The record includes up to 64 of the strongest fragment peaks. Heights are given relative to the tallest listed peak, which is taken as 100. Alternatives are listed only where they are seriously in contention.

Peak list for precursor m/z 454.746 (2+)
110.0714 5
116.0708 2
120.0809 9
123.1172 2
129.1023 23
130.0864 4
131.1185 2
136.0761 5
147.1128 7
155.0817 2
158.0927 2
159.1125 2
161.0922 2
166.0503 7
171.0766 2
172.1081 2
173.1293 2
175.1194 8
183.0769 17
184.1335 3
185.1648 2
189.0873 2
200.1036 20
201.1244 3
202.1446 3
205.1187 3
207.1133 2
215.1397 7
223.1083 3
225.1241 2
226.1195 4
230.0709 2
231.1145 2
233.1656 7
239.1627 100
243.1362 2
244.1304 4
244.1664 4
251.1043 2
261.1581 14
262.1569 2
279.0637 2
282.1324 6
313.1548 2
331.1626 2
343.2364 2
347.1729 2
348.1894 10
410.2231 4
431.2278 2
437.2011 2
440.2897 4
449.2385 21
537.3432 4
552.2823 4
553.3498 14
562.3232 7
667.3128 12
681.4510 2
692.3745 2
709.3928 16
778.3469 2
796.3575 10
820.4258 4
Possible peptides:
* AQFITSNK (99%)
Formula: C40H65N11O13; Theoretical neutral mass: 907.4763 Da; Explained intensity: 40%; Cleavages seen: 6 of 7; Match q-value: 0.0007; Order not shown by the fragments: A1-Q2
Interpreted peaks: 120.08: imm(F), 129.10: y1-H2O, 130.09: y1-NH3, 147.11: y1, 172.11: a2, 183.08: b2-NH3, 200.10: b2, 225.12: y4^2+, 244.13: y2-NH3, 261.16: y2, 331.16: y3-NH3, 347.17: b3, 348.19: y3, 410.22: y7-H2O^2+, 431.23: y4-H2O, 449.24: y4, 562.32: y5, 692.37: y6-NH3, 709.39: y6, 820.43: y7-NH3

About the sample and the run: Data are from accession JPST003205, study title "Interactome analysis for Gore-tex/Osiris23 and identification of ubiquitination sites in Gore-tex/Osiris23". Derived from Drosophila melanogaster. Recorded for this sample: strain: Schneider 2 (S2) cells; material: cultured cells; medium: Sf-900II serum-free medium. Digestion was done with trypsin.